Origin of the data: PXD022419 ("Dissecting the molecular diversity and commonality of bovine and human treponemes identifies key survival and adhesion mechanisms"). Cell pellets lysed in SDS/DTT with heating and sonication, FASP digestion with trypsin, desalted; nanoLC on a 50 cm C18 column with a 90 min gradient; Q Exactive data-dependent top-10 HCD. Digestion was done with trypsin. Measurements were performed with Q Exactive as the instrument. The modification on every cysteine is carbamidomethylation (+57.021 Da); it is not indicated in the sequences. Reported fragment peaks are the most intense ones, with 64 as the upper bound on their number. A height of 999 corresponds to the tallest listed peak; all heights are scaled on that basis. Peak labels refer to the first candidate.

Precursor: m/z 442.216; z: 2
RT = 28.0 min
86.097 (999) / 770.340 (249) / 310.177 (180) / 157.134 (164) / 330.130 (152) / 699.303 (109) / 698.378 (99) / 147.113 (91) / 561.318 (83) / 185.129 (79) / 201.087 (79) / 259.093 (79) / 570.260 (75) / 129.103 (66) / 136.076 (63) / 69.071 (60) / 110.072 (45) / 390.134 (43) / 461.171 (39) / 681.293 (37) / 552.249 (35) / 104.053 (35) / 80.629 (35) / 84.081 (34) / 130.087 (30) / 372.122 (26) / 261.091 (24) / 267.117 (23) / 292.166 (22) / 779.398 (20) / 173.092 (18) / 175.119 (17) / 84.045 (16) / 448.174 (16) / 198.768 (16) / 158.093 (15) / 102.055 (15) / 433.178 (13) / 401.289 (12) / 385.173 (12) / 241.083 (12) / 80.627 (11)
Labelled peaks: y1 +K (147.113), y2 +Y (310.177), y4 +EM (570.260), y5 +E (699.303), y6 +A (770.340), b2 +IA (185.129), y1-18 (129.103), y1-17 (130.087), y2-18 (292.166), y4-18 (552.249), y5-18 (681.293), a2 (157.134), internal-AE-28 (173.092), internal-AE (201.087), internal-EE-18 (241.083), internal-EE (259.093), internal-EM (261.091), internal-AEE (330.130), internal-EEM-18 (372.122), internal-EEM (390.134), internal-AEEM (461.171), Imm-E-18 (84.045), Imm-K-17 (84.081), Imm-L/I (86.097), Imm-E (102.055), Imm-M (104.053), Imm-Y (136.076)
Peptide candidates:
1. IAEEMYK	high
PTMs: none
Backbone bonds with an ion: 5 of 6